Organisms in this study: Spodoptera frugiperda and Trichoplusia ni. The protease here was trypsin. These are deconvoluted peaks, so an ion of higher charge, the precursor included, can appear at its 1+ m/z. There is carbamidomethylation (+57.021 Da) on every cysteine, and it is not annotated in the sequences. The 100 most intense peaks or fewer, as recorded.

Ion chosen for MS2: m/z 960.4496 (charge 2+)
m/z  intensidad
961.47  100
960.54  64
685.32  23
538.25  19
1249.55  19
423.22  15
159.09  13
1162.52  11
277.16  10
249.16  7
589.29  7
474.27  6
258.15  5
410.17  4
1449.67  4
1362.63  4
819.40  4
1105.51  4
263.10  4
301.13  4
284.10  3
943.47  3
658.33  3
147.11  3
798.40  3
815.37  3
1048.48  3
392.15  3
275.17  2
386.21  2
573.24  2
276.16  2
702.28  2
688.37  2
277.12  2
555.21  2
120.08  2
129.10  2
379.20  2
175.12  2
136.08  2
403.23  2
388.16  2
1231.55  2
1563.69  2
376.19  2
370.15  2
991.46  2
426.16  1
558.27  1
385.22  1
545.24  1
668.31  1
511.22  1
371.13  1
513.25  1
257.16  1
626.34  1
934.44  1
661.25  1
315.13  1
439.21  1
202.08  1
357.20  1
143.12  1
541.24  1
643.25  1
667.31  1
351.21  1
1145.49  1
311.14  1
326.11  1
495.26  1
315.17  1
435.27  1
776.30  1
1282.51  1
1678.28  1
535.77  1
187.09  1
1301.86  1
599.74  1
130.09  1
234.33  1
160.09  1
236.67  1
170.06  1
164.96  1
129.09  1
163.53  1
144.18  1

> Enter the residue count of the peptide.
19 residues long.

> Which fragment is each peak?
129.10 y1-H2O; 130.09 y1-NH3; 143.12 a2; 147.11 y1; 159.09 immonium W; 160.09 immonium W iso1; 202.08 int. NS; 257.16 y2-H2O; 258.15 y2-NH3; 275.17 y2; 301.13 int. WN; 315.13 int. DAQ; 315.17 int. NSL; 357.20 b3; 370.15 int. WNS-H2O; 385.22 y3-H2O; 386.21 y3-NH3; 388.16 int. WNS; 403.23 y3; 474.27 y4; 541.24 b5-NH3; 558.27 b5; 573.24 y12-NH3++; 589.29 y5; 688.37 y6; 819.40 y7; 934.44 y8; 991.46 y9; 1048.48 y10; 1105.51 y11; 1145.49 y12-NH3; 1162.52 y12; 1231.55 y13-H2O; 1249.55 y13; 1362.63 y14; 1449.67 y15; 1563.69 y16

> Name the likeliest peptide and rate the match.
GIWNSLSGGGGDMVDAQQK, probability 0.99

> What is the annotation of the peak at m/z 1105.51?
m/z 1105.51 is due to y11, that is, the last 11 residues (GGGDMVDAQQK), charge 1+.

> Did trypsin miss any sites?
Missed sites: 0.

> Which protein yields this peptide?
Hyccin (LOC113508009, A0A7E5X2Z2, Trichoplusia ni), residues 433 to 451.